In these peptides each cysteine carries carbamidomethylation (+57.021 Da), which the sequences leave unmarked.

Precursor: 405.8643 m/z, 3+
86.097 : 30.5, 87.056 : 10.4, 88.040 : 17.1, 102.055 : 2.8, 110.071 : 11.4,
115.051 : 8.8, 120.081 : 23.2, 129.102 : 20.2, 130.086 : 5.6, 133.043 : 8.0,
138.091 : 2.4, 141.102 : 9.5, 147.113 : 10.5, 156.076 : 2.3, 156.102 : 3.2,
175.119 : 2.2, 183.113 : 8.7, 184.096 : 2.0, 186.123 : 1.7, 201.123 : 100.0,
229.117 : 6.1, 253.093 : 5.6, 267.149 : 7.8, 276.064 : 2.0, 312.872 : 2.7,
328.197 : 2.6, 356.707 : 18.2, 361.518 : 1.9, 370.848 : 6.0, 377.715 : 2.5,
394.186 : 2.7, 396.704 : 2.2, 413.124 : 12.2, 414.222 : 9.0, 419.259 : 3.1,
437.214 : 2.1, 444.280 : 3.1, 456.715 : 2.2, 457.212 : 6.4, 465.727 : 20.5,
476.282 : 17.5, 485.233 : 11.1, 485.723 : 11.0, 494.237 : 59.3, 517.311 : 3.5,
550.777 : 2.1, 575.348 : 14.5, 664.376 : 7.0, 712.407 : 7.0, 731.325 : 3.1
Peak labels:
147.11 → y1 +K
476.28 → y3 +SK(gg)
575.35 → y4 +V
712.41 → y5 +H
356.71 → y5++
414.22 → y6++ +D
494.24 → y7++ +C
550.78 → y8++ +L
229.12 → b2 +DL
129.10 → y1-H2O
130.09 → y1-NH3
485.23 → y7-H2O++
485.72 → y7-NH3++
88.04 → a1
201.12 → a2
253.09 → internal DH
276.06 → internal CD
413.12 → internal CDH
86.10 → immonium L/I
110.07 → immonium H
133.04 → immonium C(cam)
Top hit: DLCDHVSK(gg)K [99%]
Mods: a diglycine remnant of ubiquitin on K8; Molecular formula: C49H82N16O18S; Theoretical neutral mass: 1214.5714 Da; Precursor error: -0.2 ppm; Explained intensity: 71%; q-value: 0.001; From protein: Caspase-1 (Casp1, P29452); Species: Mus musculus; Precursor neutral mass: 1214.571 Da

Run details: Species: Mus musculus. Recorded for this sample: material: macrophages; treatment: interleukin-4; extract: K-ε-GG ubiquitin remnant peptide enrichment. The peptides come from proteins digested with trypsin. Spectra from Q Exactive, fragmentation method HCD.